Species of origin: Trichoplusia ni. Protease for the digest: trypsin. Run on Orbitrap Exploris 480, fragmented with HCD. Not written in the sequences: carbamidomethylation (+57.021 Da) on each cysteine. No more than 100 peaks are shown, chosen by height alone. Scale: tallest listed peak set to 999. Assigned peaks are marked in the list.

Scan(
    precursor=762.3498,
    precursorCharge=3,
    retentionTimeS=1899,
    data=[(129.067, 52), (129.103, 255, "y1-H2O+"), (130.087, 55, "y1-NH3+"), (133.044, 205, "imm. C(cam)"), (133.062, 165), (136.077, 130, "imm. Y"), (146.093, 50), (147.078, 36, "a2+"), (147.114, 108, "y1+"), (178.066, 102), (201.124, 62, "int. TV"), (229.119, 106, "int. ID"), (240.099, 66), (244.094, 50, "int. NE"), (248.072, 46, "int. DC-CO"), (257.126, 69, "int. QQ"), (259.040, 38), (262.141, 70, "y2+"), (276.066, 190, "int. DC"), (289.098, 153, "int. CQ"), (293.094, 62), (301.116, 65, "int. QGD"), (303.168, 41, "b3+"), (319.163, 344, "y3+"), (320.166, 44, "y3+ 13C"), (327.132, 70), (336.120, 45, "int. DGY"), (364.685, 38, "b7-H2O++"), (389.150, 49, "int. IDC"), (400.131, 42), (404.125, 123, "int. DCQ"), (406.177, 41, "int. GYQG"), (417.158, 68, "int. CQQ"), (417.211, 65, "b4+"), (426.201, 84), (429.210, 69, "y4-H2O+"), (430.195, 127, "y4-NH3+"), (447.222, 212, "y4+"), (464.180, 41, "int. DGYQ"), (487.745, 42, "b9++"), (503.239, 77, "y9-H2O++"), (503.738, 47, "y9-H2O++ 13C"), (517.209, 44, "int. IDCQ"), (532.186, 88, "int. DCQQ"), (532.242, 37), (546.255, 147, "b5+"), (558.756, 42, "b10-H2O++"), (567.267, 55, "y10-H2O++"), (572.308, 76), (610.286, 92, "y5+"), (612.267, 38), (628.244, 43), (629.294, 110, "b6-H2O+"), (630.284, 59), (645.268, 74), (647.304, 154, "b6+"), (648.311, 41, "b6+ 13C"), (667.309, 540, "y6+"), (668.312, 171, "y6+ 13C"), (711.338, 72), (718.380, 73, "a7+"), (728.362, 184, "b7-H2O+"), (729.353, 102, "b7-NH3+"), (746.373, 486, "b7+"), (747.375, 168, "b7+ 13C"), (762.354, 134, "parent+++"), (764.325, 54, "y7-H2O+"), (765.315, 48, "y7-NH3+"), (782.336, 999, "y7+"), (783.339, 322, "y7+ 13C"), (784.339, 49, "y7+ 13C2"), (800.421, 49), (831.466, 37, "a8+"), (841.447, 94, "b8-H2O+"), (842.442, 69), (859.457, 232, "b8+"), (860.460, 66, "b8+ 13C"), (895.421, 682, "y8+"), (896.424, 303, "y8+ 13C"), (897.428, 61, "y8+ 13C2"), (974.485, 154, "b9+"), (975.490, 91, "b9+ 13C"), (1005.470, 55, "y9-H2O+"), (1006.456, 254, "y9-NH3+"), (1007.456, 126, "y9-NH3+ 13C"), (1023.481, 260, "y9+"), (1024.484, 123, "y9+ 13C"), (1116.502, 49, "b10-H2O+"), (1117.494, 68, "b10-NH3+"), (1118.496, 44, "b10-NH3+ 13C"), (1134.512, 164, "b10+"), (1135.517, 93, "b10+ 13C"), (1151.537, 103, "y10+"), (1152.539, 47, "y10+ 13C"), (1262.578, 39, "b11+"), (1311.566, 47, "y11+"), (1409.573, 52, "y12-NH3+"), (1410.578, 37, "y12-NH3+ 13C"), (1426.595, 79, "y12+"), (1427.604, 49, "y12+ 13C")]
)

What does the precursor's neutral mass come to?
2284.028 Da, obtained as 3 × (m/z − 1.00728).

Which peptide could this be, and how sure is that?
  SSKNETVIDCQQIDGYQGDK [99%]